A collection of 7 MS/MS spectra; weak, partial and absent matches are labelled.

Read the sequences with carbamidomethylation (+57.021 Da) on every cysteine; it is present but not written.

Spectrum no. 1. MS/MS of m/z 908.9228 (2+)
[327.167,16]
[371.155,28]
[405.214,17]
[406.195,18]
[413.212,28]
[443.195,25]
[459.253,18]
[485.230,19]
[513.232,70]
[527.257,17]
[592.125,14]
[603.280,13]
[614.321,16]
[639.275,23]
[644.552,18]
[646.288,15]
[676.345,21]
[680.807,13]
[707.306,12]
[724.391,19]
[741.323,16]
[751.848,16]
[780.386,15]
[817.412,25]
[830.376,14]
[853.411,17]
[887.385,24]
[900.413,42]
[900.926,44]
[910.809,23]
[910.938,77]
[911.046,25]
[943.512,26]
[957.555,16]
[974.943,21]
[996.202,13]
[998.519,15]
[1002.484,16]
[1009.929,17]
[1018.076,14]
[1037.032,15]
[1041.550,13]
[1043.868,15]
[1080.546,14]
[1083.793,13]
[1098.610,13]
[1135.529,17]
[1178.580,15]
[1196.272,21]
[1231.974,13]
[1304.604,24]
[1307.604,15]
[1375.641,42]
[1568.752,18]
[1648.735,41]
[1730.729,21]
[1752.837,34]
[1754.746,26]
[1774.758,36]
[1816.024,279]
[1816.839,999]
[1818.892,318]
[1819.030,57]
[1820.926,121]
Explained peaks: 413.212 y3, 527.257 y4, 830.376 y7, 1304.604 y11, 1375.641 y12, 1648.735 y15, 327.167 b4, 513.232 b6, 741.323 b8, 485.230 a6, 900.413 precursor-NH3(2+)
Match: APSADAPMFVM(+15.99)GVNHEK
Conf.: good, 85%
Not ruled out: none

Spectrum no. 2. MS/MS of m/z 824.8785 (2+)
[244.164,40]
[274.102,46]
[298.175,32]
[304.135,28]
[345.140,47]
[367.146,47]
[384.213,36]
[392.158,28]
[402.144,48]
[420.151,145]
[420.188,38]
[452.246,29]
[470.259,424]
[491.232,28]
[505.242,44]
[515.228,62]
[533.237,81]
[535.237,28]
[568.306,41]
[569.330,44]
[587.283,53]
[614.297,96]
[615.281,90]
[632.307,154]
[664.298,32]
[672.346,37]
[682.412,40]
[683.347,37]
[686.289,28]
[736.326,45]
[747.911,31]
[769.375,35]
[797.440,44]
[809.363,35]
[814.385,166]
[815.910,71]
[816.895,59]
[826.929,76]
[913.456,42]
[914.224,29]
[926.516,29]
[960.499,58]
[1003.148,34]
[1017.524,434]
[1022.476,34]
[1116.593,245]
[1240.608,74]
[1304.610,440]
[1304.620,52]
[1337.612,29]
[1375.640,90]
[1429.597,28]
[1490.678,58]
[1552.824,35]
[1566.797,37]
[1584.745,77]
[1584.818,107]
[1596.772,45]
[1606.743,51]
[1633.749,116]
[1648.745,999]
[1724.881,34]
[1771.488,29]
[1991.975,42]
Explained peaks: 683.347 y6, 814.385 y7, 913.456 y8, 1304.610 y11, 1375.640 y12, 1490.678 y13, 274.102 b3, 345.140 b4, 1240.608 y11-CH4SO, 1648.745 precursor
Match: SADAPM(+15.99)FVMGVNHEK
Conf.: fair, 75%
Not ruled out: none

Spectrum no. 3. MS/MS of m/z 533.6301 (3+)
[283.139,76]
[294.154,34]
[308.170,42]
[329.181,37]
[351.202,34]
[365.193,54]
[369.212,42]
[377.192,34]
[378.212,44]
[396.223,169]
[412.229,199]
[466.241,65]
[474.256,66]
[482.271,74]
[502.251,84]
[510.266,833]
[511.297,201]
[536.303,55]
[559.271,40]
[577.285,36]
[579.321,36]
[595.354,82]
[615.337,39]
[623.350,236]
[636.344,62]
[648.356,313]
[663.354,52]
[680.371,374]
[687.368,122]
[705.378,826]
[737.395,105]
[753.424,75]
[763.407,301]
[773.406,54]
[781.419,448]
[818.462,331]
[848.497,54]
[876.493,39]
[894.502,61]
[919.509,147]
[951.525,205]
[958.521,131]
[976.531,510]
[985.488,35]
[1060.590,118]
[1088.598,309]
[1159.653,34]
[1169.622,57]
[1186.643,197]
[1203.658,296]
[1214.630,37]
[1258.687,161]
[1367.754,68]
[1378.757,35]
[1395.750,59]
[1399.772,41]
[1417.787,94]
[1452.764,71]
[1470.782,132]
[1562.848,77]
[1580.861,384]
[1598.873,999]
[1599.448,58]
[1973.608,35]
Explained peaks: 412.229 y4, 511.297 y5, 648.356 y6, 705.378 y7, 818.462 y8, 919.509 y9, 976.531 y10, 1203.658 y12, 1399.772 y14, 283.139 b3, 396.223 b4, 510.266 b5, 623.350 b6, 680.371 b7, 781.419 b8, 894.502 b9, 951.525 b10, 1258.687 b13, 1395.750 b14, 1452.764 b15, 958.521 y10-H2O, 536.303 y11-H2O(2+), 378.212 b4-H2O, 763.407 b8-H2O, 876.493 b9-H2O, 482.271 a5, 595.354 a6, 753.424 a8, 1367.754 a14, 1598.873 precursor, 294.154 int. GHV, 308.170 int. IGH, 329.181 int. GTIG, 365.193 int. GHVA
Match: QAT(-18.01)INIGTIGHVAHGK
Conf.: fair, 80%
Not ruled out: none

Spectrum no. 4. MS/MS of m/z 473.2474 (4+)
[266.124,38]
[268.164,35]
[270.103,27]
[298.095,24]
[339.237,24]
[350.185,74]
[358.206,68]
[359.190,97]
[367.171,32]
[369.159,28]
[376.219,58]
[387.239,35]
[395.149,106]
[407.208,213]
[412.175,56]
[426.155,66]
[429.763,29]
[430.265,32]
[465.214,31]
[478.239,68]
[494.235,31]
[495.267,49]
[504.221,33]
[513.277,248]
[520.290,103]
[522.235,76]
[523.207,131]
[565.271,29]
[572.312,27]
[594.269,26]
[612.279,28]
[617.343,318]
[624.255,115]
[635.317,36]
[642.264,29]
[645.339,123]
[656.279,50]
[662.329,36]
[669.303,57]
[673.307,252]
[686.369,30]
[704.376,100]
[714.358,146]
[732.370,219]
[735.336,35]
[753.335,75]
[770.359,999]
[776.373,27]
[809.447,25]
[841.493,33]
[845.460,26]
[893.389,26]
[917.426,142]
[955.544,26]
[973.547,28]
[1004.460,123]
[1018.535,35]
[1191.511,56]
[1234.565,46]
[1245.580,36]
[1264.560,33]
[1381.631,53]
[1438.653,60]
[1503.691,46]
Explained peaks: 376.219 y3, 513.277 y4, 673.307 y5, 770.359 y6, 917.426 y7, 1004.460 y8, 1234.565 y10, 1381.631 y11, 1438.653 y12, 776.373 y13(2+), 339.237 b3, 973.547 b9, 358.206 y3-H2O, 359.190 y3-NH3, 495.267 y4-H2O, 656.279 y5-NH3, 753.335 y6-NH3, 955.544 b9-H2O, 266.124 int. HQ, 268.164 int. PLG, 270.103 int. CH-CO, 298.095 int. CH, 367.171 int. HQT, 395.149 int. PCH, 426.155 int. CHQ, 465.214 int. FT(-18.01)FS, 523.207 int. PCHQ, 624.255 int. PCHQT, 645.339 int. PLGFT(-18.01)F
Match: KLPLGFT(-18.01)FSFPCHQTK
Conf.: good, 85%
Not ruled out: none

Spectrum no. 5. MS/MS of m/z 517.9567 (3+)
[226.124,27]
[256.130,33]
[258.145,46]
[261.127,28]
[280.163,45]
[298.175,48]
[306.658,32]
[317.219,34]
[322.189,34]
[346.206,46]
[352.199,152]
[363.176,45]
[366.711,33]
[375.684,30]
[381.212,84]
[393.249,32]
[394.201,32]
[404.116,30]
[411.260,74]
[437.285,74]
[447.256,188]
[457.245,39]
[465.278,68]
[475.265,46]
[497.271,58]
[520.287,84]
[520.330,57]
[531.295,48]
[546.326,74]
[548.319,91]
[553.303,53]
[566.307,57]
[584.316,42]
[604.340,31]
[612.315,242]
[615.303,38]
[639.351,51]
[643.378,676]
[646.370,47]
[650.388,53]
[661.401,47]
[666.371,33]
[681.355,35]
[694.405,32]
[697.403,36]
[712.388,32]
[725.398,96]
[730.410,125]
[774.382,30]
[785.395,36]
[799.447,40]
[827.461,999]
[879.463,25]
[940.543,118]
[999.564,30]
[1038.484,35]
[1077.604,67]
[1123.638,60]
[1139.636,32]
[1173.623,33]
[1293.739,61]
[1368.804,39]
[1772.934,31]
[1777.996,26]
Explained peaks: 346.206 y3, 447.256 y4, 546.326 y5, 643.378 y6, 322.189 y6(2+), 730.410 y7, 827.461 y8, 940.543 y9, 1077.604 y10, 646.370 y12(2+), 261.127 b2, 475.265 b4, 612.315 b5, 306.658 b5(2+), 725.398 b6, 553.303 b10(2+), 639.351 b12(2+), 258.145 y2-NH3, 712.388 y7-H2O, 694.405 y13-NH3(2+), 298.175 b3-CH4SO, 411.260 b4-CH4SO, 457.245 b4-H2O, 548.319 b5-CH4SO, 661.401 b6-CH4SO, 697.403 a6, 352.199 int. TIH, 381.212 int. PSPV, 465.278 int. ITIH, 497.271 int. PVTAQ
Match: M(+15.99)ITIHLPSPVTAQK
Conf.: firm, 99%
Not ruled out: none

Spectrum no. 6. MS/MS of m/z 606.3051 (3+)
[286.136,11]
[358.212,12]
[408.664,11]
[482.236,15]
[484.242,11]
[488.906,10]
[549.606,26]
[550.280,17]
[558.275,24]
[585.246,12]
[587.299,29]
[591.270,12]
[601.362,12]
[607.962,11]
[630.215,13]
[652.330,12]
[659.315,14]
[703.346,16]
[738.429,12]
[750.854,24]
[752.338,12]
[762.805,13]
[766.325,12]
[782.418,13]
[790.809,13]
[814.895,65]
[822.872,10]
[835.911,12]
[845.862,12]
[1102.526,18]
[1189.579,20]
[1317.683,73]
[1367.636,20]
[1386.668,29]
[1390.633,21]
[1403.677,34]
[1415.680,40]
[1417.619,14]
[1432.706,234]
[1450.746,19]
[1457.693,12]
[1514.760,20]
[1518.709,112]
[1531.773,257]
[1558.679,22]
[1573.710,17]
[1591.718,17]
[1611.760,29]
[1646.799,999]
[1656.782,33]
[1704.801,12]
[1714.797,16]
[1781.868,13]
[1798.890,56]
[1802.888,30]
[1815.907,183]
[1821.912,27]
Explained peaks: 601.362 y5, 738.429 y6, 1317.683 y11, 1432.706 y12, 1531.773 y13, 1646.799 y14, 549.606 y14(3+), 587.299 y15(3+), 286.136 b3, 1457.693 b13, 835.911 b15(2+), 550.280 y9-H2O(2+), 1415.680 y12-NH3, 1514.760 y13-NH3, 814.895 y14-H2O(2+)
Match: GLDVDSLVIEHIQVNK, carrying a calcium ion in place of two protons (+37.947 Da) at an undetermined site
Conf.: good, 90%
Not ruled out: none

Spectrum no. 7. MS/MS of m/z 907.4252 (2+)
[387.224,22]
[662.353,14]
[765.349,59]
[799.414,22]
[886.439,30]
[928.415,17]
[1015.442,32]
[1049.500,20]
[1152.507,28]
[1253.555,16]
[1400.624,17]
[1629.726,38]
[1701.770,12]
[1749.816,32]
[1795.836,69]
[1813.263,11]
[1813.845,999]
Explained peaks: 765.349 y5, 928.415 y6, 1015.442 y7, 1152.507 y8, 1253.555 y9, 1400.624 y10, 1629.726 y13, 662.353 b7, 799.414 b8, 886.439 b9, 1049.500 b10, 1813.845 precursor
Match: LAAGTFTHSYPFCWR
Conf.: firm, 99%
Not ruled out: none

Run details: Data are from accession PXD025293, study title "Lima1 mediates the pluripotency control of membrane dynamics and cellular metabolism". Sample species: Mus musculus. Protease used: trypsin. Which instrument? timsTOF Pro. Fragment m/z values are singly charged equivalents where a charge could be assigned, and as recorded otherwise.